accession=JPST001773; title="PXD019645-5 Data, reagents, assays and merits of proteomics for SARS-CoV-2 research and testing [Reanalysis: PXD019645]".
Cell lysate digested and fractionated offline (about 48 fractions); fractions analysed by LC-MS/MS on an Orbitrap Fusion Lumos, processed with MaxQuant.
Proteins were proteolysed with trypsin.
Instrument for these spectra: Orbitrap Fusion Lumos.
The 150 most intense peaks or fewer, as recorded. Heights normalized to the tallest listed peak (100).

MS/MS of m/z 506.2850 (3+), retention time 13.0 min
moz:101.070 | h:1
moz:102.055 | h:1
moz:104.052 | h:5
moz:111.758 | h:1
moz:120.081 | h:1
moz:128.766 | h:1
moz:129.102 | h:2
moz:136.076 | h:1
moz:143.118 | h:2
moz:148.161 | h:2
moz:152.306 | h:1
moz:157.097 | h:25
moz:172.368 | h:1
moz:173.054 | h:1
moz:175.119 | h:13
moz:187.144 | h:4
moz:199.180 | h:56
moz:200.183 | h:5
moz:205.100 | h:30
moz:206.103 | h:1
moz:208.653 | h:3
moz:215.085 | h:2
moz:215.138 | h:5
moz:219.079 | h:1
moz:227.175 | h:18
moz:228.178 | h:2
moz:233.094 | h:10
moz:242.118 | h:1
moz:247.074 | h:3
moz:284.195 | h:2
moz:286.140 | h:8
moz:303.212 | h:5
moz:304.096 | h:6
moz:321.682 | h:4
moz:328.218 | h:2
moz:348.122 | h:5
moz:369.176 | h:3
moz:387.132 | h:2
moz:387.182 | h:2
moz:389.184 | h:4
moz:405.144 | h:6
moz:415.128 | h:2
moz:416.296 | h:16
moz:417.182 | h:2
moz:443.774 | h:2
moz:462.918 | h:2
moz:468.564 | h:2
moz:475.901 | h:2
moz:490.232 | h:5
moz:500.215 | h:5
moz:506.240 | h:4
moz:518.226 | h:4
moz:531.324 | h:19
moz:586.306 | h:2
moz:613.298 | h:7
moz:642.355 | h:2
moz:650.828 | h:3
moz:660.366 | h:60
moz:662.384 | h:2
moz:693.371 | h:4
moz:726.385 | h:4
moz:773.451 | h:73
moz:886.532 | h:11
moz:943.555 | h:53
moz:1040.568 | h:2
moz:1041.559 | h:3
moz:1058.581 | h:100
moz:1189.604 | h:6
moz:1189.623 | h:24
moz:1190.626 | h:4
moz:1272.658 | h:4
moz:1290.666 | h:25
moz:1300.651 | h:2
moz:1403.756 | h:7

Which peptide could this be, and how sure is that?
ILTMDGLIEDIKR [0.99]

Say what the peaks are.
102.055 → imm. E
104.052 → imm. M
173.054 → int(DG)
175.119 → y1
187.144 → int(LT-CO)
199.180 → a2
200.183 → a2 iso1
205.100 → int(TM-CO)
206.103 → int(TM-CO) iso1
208.653 → y3++
215.085 → int(TM-H2O)
215.138 → int(LT)
219.079 → int(MD-CO)
227.175 → b2
228.178 → b2 iso1
233.094 → int(TM)
247.074 → int(MD)
284.195 → int(GLI)
286.140 → int(DGL)
303.212 → y2
304.096 → int(MDG)
321.682 → y5-H2O++
328.218 → b3
348.122 → int(TMD)
405.144 → int(TMDG)
416.296 → y3
417.182 → int(MDGL)
443.774 → y7++
531.324 → y4
586.306 → y10-H2O++
613.298 → b6-H2O
642.355 → y5-H2O
660.366 → y5
693.371 → y12-H2O++
726.385 → b7-H2O
773.451 → y6
886.532 → y7
943.555 → y8
1040.568 → y9-H2O
1041.559 → y9-NH3
1058.581 → y9
1189.623 → y10
1190.626 → y10 iso1
1272.658 → y11-H2O
1290.666 → y11
1403.756 → y12

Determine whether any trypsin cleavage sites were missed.
1, after K12.

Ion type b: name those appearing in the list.
b2 and b3.